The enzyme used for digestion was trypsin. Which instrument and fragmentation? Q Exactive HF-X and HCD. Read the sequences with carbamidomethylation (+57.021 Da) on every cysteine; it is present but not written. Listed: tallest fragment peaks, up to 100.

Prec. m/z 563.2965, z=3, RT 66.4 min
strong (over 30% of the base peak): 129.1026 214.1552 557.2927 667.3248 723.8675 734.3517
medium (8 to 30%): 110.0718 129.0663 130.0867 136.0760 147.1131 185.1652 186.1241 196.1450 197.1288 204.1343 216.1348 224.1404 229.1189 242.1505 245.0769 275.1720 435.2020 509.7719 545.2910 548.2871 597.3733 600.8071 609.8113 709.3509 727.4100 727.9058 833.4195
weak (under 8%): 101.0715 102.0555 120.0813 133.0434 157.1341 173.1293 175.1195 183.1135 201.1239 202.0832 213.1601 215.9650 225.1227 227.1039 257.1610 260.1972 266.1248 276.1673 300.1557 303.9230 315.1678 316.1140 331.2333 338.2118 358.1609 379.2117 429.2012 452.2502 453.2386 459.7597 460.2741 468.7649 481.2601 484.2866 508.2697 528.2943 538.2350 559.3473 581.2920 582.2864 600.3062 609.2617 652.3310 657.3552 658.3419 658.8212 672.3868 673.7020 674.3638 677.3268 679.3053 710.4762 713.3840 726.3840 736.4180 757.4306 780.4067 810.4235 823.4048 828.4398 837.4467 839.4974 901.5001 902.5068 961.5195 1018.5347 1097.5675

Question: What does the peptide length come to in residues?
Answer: 16 residues.

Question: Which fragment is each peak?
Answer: 129.1026 = y1-H2O, 557.2927 = parent-H2O³⁺, 734.3517 = y7, 667.3248 = y13²⁺, 214.1552 = a2, 723.8675 = y14²⁺, 833.4195 = y8, 545.2910 = y11²⁺, 147.1131 = y1, 186.1241 = y2-H2O, 609.8113 = y12²⁺, 229.1189 = internal-LD, 130.0867 = y1-NH3, 600.8071 = y12-H2O²⁺, 509.7719 = y10²⁺, 548.2871 = y5, 204.1343 = y2, 242.1505 = b2, 224.1404 = b2-H2O, 129.0663 = internal-AG, 709.3509 = b7-H2O, 435.2020 = y4, 245.0769 = internal-DE, 275.1720 = y3, 452.2502 = b4-H2O, 101.0715 = a1, 581.2920 = b5-H2O, 1018.5347 = y10, 201.1239 = internal-LD-CO, 102.0555 = immonium E, 652.3310 = b6-H2O, 837.4467 = b8-H2O, 358.1609 = internal-LDE, 225.1227 = b2-NH3, 453.2386 = b4-NH3, 677.3268 = y6, 481.2601 = y9²⁺, 468.7649 = b9-H2O²⁺, 257.1610 = y3-H2O, 316.1140 = internal-DEA, 429.2012 = internal-LDEA, 338.2118 = b3-NH3, 133.0434 = immonium C(cam), 300.1557 = internal-GEL, 961.5195 = y9, 780.4067 = y15²⁺

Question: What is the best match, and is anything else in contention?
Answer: QILDEAGKVGELCAGK
Posterior probability: 99%
Probably mixed in: SKQEALKNDLVEALK [z=3] - 216.1348 = b2, 260.1972 = y2, 331.2333 = y3, 460.2741 = y4, 559.3473 = y5, 657.3552 = b6, 901.5001 = y8